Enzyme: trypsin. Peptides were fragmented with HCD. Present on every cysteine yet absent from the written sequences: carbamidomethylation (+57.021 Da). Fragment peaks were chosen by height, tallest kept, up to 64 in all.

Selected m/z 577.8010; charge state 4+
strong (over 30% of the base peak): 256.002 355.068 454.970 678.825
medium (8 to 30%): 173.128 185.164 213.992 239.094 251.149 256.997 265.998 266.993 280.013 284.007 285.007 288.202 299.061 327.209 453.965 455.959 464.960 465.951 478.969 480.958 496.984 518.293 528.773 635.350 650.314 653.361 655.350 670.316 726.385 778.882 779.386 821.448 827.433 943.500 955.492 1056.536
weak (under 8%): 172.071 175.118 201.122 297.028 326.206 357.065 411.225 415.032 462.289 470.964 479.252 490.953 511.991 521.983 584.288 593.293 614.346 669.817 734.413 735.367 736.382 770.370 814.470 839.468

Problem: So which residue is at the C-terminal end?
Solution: R (arginine).

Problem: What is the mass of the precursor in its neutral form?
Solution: That works out to 2307.175 Da: (m/z − 1.00728) × 4.

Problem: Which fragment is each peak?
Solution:
175.118  y1 +R
288.202  y2 +L
518.293  y4 +TE
655.350  y5 +H
726.385  y6 +A
827.433  y7 +T
955.492  y8 +Q
1056.536  y9 +T
528.773  y9++
593.293  y10++ +E
650.314  y11++ +N
678.825  y12++ +G
735.367  y13++ +L
778.882  y14++ +S
251.149  b2 +LH
653.361  b6
839.468  b8 +VS
584.288  y10-H2O++
669.817  y12-H2O++
670.316  y12-NH3++
770.370  y14-NH3++
635.350  b6-H2O
734.413  b7-H2O
821.448  b8-H2O
411.225  b8-H2O++
779.386  y14++ isotope

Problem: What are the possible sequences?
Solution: LHTTLSVSLGNETQTAHTELR, probability 0.99

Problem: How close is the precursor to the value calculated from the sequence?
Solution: Calculation gives m/z 577.8027, hence an error of -3.0 ppm.

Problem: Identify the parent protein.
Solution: BBSome complex member BBS2 (BBS2, Q9BXC9), residues 383 to 403.